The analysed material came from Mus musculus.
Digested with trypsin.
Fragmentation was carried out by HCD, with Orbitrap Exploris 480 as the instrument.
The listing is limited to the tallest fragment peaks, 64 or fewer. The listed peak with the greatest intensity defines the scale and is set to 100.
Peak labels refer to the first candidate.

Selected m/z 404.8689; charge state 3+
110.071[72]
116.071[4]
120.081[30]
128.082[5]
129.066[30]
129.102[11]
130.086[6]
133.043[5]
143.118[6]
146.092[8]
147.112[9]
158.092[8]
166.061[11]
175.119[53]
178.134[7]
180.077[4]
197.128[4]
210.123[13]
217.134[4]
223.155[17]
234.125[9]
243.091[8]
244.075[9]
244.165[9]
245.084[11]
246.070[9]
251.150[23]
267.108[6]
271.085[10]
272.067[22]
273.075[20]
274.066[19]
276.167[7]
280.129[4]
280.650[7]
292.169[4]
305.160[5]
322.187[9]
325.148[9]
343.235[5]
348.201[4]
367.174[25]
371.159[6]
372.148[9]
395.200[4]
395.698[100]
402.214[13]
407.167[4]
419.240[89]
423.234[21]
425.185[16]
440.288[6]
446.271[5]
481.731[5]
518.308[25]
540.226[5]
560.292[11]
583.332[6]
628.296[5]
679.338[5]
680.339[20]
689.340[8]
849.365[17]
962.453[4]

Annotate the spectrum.
imm. H 110.07
y1 175.12
imm. F 120.08
y8+++ 367.17
b2 251.15
y3 423.23
a2 223.16
y6 849.37
y6++ 425.19
y4 560.29
y5 689.34
y1-NH3 158.09
y4++ 280.65
y2 276.17
imm. C(cam) 133.04
internal-HIC(cam)E 540.23
y7++ 481.73
y7 962.45

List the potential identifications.
1. LHIC(cam)EHFTR	99%